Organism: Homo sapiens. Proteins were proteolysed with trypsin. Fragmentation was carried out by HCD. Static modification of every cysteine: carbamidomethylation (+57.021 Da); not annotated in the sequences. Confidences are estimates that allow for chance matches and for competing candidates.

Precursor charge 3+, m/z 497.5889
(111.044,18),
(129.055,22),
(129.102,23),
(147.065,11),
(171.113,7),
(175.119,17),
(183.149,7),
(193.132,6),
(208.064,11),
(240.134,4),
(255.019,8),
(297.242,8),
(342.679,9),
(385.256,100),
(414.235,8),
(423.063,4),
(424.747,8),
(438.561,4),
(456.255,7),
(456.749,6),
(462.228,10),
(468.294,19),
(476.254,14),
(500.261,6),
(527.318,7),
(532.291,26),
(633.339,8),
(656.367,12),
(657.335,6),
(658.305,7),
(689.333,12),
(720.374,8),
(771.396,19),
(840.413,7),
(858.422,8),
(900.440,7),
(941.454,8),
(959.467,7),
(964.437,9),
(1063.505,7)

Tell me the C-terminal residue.
Arginine, i.e. R.

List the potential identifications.
LGEKVEDSTM[Oxidation]PIR (almost certain)

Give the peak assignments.
171.113	b2
175.119	y1
193.132	y3^2
385.256	y3
414.235	GEKV internal
468.294	y4-CH4SO
476.254	prec-CH4SO^3
527.318	b5
532.291	y4
633.339	y5
656.367	b6
657.335	y12-CH4SO^2
689.333	y12^2
720.374	y6
771.396	b7
840.413	b8-H2O
858.422	b8
900.440	y8-CH4SO
941.454	b9-H2O
959.467	b9
964.437	y8
1063.505	y9

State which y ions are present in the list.
y1, y3, y4, y5, y6, y8, y9 and y12.

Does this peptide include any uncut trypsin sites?
It contains 1, located after K4.

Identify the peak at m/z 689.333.
The peak at m/z 689.333 is y12^2: the last 12 residues (GEKVEDSTMPIR), charge 2+.

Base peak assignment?
Peak at m/z 385.256, assigned y3: the last 3 residues (PIR), charge 1+.